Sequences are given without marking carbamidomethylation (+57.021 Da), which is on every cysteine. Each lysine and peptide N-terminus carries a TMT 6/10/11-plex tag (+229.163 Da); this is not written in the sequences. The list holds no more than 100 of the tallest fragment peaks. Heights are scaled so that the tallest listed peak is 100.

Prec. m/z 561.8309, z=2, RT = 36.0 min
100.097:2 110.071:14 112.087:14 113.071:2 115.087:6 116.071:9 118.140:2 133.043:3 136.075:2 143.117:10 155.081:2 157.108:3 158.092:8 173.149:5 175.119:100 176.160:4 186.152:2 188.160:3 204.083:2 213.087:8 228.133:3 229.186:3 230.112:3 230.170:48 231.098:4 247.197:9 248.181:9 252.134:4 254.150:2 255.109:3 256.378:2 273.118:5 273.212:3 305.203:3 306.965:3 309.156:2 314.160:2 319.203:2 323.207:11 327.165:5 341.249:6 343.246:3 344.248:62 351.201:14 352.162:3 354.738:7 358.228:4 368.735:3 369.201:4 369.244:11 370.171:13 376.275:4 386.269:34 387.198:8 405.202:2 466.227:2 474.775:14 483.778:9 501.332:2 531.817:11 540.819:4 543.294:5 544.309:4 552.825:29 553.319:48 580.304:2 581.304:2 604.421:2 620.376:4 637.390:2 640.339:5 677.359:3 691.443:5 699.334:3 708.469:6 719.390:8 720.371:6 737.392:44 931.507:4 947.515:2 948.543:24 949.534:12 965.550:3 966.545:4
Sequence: RPPGVPDR, probability 99%
Mods: only the fixed ones | Molecular formula: C46[13C]4H84N15[15N]O13 | Monoisotopic mass: 1121.6508 Da | Cleavages seen: 5 of 7 | Organism: Bos taurus | Precursor neutral mass: 1121.647 Da
Interpreted peaks:
112.087: imm. R-NH3
155.081: int(PG)
157.108: y1-H2O
158.092: y1-NH3
175.119: y1
213.087: int(PD)
230.170: whole tag
252.134: int(PPG)
254.150: int(PGV)
273.118: y2-NH3
319.203: b4^2
351.201: int(PPGV)
368.735: b5^2
369.201: y7^2
370.171: y3-NH3
386.269: b1
387.198: y3
466.227: int(PGVPD)
474.775: b7^2
552.825: p-H2O^2
553.319: p-NH3^2
620.376: b4-NH3
640.339: y6
720.371: y7-NH3
737.392: y7
948.543: b7

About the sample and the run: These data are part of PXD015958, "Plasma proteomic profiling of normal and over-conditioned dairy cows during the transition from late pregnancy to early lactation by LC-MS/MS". The sample was taken from Bos taurus. The study asks how the plasma proteome of dairy cows changes during the transition from late pregnancy to early lactation, and whether it differs between over-conditioned (high body condition score) and normal cows. Plasma from 5 cows per group at days -49, +7 and +21 relative to calving was measured by TMT 10plex quantitative proteomics, with a pooled internal standard in each plex. Digestion: trypsin. Instrument | Q Exactive Plus.